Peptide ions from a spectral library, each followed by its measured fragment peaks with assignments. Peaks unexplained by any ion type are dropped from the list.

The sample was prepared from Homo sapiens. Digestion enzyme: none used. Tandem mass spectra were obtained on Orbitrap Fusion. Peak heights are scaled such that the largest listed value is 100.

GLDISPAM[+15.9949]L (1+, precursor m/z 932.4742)
171.112 11 b2
215.139 14 y2-CH4SO
279.137 63 y2
286.139 32 b3
316.133 61 PAM[+15.9949] internal
350.175 23 y3
383.229 40 y4-CH4SO
447.227 100 y4
534.257 46 y5
Confidence in the match: 0.99